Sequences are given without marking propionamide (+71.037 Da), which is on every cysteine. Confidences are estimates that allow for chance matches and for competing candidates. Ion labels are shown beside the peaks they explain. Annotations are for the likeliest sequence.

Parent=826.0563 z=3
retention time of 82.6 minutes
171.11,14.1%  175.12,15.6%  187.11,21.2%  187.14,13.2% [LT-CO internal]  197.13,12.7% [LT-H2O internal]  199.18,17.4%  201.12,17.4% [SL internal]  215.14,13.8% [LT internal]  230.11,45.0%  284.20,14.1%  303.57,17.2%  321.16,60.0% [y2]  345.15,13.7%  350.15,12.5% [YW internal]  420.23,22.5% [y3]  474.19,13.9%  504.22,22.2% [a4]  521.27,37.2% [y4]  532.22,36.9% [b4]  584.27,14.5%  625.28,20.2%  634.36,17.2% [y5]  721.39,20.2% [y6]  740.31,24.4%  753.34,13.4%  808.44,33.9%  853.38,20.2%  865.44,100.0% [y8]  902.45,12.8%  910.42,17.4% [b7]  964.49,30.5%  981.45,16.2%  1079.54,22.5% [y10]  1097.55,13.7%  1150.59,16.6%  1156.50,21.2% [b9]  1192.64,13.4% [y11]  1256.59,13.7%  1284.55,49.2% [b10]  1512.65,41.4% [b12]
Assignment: [Gln->pyro-Glu]-QAYWQIHMDQLDVGSSLTVCK - 0.99
PTMs: cyclisation to pyroglutamate on the N-terminus
Formula: C109H166N28O34S2
Monoisotopic mass: 2475.1563 Da
Bonds covered: 12 of 20

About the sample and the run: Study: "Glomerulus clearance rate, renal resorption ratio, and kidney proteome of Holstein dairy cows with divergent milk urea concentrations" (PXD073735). The specimen is from Bos taurus. The proteins were cleaved with trypsin. Recorded on Q Exactive HF.